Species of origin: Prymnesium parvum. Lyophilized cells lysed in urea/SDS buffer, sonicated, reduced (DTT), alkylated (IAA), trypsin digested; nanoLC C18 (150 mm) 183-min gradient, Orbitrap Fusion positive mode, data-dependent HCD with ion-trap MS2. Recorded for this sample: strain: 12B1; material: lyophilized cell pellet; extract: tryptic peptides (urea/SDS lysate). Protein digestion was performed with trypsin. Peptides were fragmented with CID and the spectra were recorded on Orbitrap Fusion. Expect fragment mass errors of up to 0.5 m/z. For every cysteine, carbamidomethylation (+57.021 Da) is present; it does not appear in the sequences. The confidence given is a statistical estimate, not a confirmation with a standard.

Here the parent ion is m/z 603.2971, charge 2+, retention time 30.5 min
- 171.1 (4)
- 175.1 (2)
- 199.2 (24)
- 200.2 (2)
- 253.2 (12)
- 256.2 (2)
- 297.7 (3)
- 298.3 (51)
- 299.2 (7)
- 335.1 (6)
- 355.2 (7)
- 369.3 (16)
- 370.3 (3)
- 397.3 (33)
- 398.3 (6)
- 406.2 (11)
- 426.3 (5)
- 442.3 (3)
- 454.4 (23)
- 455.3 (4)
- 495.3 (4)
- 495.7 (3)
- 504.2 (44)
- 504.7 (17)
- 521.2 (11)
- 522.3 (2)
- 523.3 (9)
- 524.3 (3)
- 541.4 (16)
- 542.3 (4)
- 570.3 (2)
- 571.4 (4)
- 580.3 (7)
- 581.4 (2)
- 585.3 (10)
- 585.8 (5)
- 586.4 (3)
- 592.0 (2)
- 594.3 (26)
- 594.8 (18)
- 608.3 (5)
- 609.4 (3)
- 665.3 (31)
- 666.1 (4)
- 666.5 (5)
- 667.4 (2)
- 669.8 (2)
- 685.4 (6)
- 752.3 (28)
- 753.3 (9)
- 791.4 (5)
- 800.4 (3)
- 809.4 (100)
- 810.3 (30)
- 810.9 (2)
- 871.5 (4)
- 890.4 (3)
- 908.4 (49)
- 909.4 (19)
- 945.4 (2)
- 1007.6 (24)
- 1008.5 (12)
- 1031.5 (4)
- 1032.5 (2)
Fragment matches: 175.1 y1 +R, 335.1 y2 +C, 406.2 y3 +A, 521.2 y4 +D, 608.3 y5 +S, 665.3 y6 +G, 752.3 y7 +S, 809.4 y8 +G, 908.4 y9 +V, 1007.6 y10 +V, 199.2 b2 +VV, 298.3 b3 +V, 397.3 b4 +V, 454.4 b5 +G, 541.4 b6 +S, 685.4 b8 +GS, 800.4 b9 +D, 871.5 b10 +A, 1031.5 b11 +C, 791.4 y8-H2O, 890.4 y9-H2O, 523.3 b6-H2O, 580.3 b7-H2O, 171.1 a2, 369.3 a4, 426.3 a5, 504.2 y10(2+) or y4-NH3, 594.3 precursor-H2O(2+), 398.3 b4 isotope, 455.3 b5 isotope, 522.3 y4 isotope, 524.3 b6-H2O isotope, 542.3 b6 isotope, 581.4 b7-H2O isotope, 666.1 y6 isotope, 753.3 y7 isotope, 810.3 y8 isotope, 909.4 y9 isotope, 1008.5 y10 isotope, 1032.5 b11 isotope
Sequence: VVVVGSGSDACR (very high, 99%)
Formula: C48H84N16O18S | Calculated monoisotopic mass: 1204.5870 Da | Precursor mass error: -6.1 ppm | Bond coverage: 10 of 11 | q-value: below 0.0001 | Protein: EF-hand domain-containing protein (AB1Y20_013672, A0AB34IHZ3) | Species: Prymnesium parvum | Observed mass: 1204.580 Da